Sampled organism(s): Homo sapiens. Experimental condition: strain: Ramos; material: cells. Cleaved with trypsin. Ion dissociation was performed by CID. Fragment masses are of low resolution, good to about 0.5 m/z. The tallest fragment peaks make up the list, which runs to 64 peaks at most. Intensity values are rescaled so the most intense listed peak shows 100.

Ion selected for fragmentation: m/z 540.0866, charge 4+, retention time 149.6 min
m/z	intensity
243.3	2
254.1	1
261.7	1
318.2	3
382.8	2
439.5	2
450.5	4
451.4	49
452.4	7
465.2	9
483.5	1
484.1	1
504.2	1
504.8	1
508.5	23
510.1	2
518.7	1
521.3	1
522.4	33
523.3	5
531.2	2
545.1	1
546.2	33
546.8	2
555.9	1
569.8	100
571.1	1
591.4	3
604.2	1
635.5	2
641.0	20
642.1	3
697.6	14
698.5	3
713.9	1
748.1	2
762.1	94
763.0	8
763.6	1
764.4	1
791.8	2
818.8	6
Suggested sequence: (tmtpro)-AEILHEIAVLELAK(tmtpro)
Chance of being right: 99%
Modifications: a TMTpro tag on the N-terminus and a TMTpro tag on K14
Chemical formula: C87[13C]14H171N19[15N]4O27
Bond coverage: 6 of 13
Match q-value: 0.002
Protein match: Serine/threonine-protein kinase 17B (STK17B, O94768)
Residues: 75-88
Measured neutral mass: 2156.317 Da
Residues whose order the peaks leave open: A1-A8
Labelled peaks: y3²⁺ = 318.2, y1 = 451.4, y1+i = 452.4, y2 = 522.4, y2+i = 523.3, b8²⁺ = 591.4, y3 = 635.5, b9²⁺ = 641.0, b10²⁺ = 697.6, b11²⁺ = 762.1